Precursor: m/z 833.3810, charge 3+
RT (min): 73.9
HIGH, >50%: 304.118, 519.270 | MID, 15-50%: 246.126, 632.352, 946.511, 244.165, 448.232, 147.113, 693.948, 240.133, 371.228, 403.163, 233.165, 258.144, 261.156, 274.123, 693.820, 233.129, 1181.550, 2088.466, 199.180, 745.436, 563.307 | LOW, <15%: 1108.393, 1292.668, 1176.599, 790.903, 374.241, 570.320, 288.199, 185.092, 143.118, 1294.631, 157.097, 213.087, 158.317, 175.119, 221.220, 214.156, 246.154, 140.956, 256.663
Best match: C(cam)LESSQC(cam)QDLTTESNLLAC(cam)IR, almost certain, 99%
Modified residues: carbamidomethylation on C1, carbamidomethylation on C7 and carbamidomethylation on C19
Chemical formula: C99H168N30O39S3
Calculated monoisotopic mass: 2497.1247 Da
Mass error: -1.4 ppm
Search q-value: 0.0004
Stretches of unproven order: C1-L2, S4-D9, L10-T11, T12-E13, S14-N15
Peak labels: y1 175.119, a2 246.126, b2 274.123, y2 288.199, b3 403.163, y3 448.232, y4 519.270, y5 632.352, y6 745.436, y8 946.511, b9 1108.393, y10 1176.599

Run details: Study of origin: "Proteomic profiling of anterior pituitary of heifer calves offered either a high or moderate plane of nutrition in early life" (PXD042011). The sample was prepared from Bos taurus. Conditions of this sample: material: anterior pituitary; time: 21 weeks of age. Protein digestion was performed with trypsin. The mass spectrometer used was Q Exactive HF, with HCD as the fragmentation method.